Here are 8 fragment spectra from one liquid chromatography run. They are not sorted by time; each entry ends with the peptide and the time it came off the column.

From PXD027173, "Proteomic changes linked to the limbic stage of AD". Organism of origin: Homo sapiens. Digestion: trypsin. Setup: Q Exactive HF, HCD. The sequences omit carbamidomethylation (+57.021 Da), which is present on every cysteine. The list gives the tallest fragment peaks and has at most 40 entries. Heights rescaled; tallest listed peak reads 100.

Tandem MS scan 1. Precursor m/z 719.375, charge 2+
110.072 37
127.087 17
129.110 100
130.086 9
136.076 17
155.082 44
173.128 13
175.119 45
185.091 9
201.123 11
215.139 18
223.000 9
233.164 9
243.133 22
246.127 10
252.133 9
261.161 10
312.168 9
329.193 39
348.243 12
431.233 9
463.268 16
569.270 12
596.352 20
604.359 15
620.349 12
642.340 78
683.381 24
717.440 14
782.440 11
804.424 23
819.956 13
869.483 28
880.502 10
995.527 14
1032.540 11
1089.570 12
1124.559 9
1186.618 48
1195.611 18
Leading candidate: PGPPGYSVSPAVPGR
P(correct): 90%
Fragment ions: 175.119 [y1+], 329.193 [y3+], 596.352 [y6+], 683.381 [y7+], 869.483 [y9+], 1032.540 [y10+], 1089.570 [y11+], 1186.618 [y12+], 642.340 [y13++], 155.082 [b2+], 252.133 [b3+], 569.270 [b6+], 312.168 [y3-NH3+], 127.087 [a2+], 185.091 [SP internal], 136.076 [imm Y]
RT (min): 84.9

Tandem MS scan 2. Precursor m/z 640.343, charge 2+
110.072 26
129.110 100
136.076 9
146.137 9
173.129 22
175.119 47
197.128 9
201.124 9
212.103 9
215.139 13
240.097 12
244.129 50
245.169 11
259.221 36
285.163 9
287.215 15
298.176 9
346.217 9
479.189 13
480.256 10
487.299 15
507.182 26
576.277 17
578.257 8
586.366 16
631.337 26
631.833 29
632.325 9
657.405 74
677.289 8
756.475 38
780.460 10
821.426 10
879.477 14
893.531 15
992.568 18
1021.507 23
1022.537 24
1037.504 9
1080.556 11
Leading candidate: QEEHVAVAQLR
P(correct): 99%
Fragment ions: 175.119 [y1+], 487.299 [y4+], 586.366 [y5+], 657.405 [y6+], 756.475 [y7+], 893.531 [y8+], 240.097 [b2-H2O+], 507.182 [b4-NH3+], 677.289 [b6-NH3+], 631.337 [p-H2O++], 631.833 [p-NH3++], 110.072 [imm H]
RT (min): 65.3

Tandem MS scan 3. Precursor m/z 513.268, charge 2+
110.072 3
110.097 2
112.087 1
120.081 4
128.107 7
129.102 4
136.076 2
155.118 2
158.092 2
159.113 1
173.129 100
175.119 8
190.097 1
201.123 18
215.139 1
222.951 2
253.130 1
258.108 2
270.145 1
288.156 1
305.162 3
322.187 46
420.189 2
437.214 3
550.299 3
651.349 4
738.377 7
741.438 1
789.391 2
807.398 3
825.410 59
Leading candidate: TVSSTLDFR
P(correct): 99%
Fragment ions: 175.119 [y1+], 322.187 [y2+], 437.214 [y3+], 550.299 [y4+], 651.349 [y5+], 738.377 [y6+], 825.410 [y7+], 201.123 [b2+], 288.156 [b3+], 158.092 [y1-NH3+], 305.162 [y2-NH3+], 420.189 [y3-NH3+], 807.398 [y7-H2O+], 270.145 [b3-H2O+], 173.129 [a2+], 215.139 [TL internal], 112.087 [imm R-NH3], 120.081 [imm F]
RT (min): 69.1

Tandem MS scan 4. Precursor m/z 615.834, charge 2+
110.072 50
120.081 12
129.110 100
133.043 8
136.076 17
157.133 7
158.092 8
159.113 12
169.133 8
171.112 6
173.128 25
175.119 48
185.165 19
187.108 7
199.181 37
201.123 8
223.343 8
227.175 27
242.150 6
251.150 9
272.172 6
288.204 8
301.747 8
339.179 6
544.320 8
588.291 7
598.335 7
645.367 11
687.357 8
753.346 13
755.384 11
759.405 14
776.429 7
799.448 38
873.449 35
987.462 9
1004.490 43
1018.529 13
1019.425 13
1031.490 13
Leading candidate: ILMNNTQQLR
P(correct): 99%
Fragment ions: 175.119 [y1+], 288.204 [y2+], 544.320 [y4+], 645.367 [y5+], 759.405 [y6+], 873.449 [y7+], 1004.490 [y8+], 227.175 [b2+], 687.357 [b6+], 158.092 [y1-NH3+], 987.462 [y8-NH3+], 199.181 [a2+]
RT (min): 61.5

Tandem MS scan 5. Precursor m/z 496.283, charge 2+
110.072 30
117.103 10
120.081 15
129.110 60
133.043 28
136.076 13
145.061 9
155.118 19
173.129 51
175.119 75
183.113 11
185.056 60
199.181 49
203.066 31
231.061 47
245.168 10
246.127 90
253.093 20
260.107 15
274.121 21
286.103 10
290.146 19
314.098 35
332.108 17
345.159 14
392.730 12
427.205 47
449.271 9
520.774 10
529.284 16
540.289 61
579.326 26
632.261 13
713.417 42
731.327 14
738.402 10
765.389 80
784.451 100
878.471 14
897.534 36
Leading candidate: LLGEGIYAR
P(correct): 99%
Fragment ions: 175.119 [y1+], 579.326 [y5+], 765.389 [y7+], 878.471 [y8+], 199.181 [a2+], 136.076 [imm Y]
RT (min): 77.0

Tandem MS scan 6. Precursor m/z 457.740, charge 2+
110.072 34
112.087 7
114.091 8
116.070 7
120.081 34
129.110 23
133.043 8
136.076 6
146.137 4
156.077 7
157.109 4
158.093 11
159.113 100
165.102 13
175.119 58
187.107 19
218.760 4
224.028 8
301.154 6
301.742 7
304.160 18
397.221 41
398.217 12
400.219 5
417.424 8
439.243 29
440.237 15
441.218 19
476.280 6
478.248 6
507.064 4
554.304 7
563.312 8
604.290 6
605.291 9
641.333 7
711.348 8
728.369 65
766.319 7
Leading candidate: SVSSLHER
P(correct): 99%
Fragment ions: 175.119 [y1+], 304.160 [y2+], 441.218 [y3+], 554.304 [y4+], 641.333 [y5+], 728.369 [y6+], 187.107 [b2+], 157.109 [y1-H2O+], 158.093 [y1-NH3+], 711.348 [y6-NH3+], 159.113 [a2+], 110.072 [imm H], 112.087 [imm R-NH3]
RT (min): 23.6

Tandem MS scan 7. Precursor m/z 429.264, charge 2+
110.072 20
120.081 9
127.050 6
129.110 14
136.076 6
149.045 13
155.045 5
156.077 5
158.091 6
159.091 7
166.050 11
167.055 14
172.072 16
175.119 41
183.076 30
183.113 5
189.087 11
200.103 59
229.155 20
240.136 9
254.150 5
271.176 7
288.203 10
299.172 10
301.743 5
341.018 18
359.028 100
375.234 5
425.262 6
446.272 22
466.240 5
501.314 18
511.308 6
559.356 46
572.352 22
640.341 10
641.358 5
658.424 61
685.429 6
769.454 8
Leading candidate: AQVLASLR
P(correct): 99%
Fragment ions: 175.119 [y1+], 288.203 [y2+], 375.234 [y3+], 446.272 [y4+], 559.356 [y5+], 658.424 [y6+], 200.103 [b2+], 299.172 [b3+], 158.091 [y1-NH3+], 769.454 [y7-NH3+], 183.076 [b2-NH3+], 271.176 [a3+]
RT (min): 57.7

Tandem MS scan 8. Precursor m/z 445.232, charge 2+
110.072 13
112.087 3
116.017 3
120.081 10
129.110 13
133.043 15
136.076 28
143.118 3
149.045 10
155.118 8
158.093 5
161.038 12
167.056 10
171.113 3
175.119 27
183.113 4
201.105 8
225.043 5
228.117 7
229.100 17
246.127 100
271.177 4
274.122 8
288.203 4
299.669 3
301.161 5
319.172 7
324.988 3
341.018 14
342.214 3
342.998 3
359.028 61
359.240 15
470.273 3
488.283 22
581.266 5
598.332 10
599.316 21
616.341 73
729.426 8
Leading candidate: CIQEALR
P(correct): 99%
Fragment ions: 175.119 [y1+], 288.203 [y2+], 359.240 [y3+], 488.283 [y4+], 616.341 [y5+], 729.426 [y6+], 274.122 [b2+], 158.093 [y1-NH3+], 271.177 [y2-NH3+], 342.214 [y3-NH3+], 470.273 [y4-H2O+], 598.332 [y5-H2O+], 599.316 [y5-NH3+], 299.669 [y5-H2O++], 133.043 [a1+], 246.127 [a2+], 112.087 [imm R-NH3]
RT (min): 41.8